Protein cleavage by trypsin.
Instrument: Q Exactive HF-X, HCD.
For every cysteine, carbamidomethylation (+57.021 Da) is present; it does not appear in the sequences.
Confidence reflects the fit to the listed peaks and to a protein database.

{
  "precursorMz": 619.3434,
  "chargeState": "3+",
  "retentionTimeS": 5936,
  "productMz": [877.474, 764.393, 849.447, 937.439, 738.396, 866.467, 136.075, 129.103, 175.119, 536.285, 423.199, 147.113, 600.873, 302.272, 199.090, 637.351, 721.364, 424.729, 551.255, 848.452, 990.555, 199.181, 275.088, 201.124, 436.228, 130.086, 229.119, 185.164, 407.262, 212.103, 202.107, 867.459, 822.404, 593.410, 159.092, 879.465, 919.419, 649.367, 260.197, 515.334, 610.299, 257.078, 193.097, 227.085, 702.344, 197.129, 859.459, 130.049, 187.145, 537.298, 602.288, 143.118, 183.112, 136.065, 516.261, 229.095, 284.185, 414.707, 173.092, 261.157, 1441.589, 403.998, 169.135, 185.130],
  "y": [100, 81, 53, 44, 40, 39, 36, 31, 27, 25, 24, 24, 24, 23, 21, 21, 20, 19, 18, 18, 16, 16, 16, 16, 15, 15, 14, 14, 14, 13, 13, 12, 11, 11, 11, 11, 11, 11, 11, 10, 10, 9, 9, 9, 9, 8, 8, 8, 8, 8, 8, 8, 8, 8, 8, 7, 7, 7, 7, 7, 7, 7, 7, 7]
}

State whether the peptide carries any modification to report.
Yes; deamidation on N1.

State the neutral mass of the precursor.
1855.008 Da, the result of (m/z minus 1.00728) times 3.

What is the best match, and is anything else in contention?
  N[+0.9840]GIHILDLIQTTEFLK (0.95)

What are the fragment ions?
y1-H2O 129.103 | y1-NH3 130.086 | y1 147.113 | LD-CO internal 201.124 | b4++ 212.103 | LD internal 229.119 | y2 260.197 | FL internal 261.157 | y3 407.262 | b4 423.199 | y7-H2O++ 424.729 | b5 536.285 | y5 637.351 | b6 649.367 | y6-NH3 721.364 | y6 738.396 | b7 764.393 | y7-H2O 848.452 | y7-NH3 849.447 | b8-H2O 859.459 | y7 866.467 | b8 877.474 | b9 990.555

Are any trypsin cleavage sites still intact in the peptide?
There are none.

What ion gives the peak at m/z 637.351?
What appears at m/z 637.351 is y5, namely the last 5 residues (TEFLK), charge 1+.